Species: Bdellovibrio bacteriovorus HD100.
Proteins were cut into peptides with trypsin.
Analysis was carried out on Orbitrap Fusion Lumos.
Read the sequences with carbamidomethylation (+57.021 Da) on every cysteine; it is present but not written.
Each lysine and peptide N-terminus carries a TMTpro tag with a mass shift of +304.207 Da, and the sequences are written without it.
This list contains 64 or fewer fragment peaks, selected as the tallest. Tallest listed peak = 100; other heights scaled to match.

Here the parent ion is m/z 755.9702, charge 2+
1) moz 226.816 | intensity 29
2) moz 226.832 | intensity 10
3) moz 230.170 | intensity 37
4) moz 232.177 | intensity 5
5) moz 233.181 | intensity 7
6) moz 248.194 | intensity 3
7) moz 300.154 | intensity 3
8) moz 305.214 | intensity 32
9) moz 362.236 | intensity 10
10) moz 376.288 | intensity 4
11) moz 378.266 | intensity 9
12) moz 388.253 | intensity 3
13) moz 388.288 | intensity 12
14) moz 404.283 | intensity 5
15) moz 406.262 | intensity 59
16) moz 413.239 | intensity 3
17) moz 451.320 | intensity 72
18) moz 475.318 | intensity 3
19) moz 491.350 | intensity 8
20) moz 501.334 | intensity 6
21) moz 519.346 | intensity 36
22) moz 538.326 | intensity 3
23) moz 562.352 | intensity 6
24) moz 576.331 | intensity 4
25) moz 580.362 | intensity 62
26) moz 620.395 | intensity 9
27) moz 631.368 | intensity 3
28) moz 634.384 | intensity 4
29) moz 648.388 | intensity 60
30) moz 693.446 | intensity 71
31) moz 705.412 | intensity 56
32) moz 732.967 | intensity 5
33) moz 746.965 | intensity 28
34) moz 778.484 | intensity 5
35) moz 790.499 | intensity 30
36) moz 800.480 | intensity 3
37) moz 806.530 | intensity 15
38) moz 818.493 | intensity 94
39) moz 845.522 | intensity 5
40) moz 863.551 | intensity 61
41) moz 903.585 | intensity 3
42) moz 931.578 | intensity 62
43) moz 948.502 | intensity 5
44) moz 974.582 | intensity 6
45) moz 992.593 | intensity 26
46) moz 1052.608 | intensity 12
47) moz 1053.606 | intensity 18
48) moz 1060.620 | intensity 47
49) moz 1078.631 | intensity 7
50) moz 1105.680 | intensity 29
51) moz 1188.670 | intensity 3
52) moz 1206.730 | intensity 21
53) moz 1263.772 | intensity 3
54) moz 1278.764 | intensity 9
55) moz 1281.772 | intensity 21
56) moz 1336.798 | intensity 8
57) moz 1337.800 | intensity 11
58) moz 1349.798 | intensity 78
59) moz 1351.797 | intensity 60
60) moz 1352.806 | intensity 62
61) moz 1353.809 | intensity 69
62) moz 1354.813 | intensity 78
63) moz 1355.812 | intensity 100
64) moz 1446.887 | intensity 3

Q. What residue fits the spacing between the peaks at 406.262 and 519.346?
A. The match is leucine or isoleucine (L/I): gap 113.084, residue mass 113.084.

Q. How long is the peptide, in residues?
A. 8 residues.

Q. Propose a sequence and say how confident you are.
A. TLEGIIEK, confident, 99%

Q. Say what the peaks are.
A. 451.320 y1, 580.362 y2, 693.446 y3, 806.530 y4, 863.551 y5, 992.593 y6, 1105.680 y7, 406.262 b1, 519.346 b2, 648.388 b3, 705.412 b4, 818.493 b5, 931.578 b6, 1060.620 b7, 562.352 y2-H2O, 974.582 y6-H2O, 501.334 b2-H2O, 800.480 b5-H2O, 378.266 a1, 491.350 a2, 620.395 a3, 790.499 a5, 903.585 a6, 746.965 prec-H2O++, 300.154 internal LEG, 413.239 internal LEGI, 305.214 cleaved tag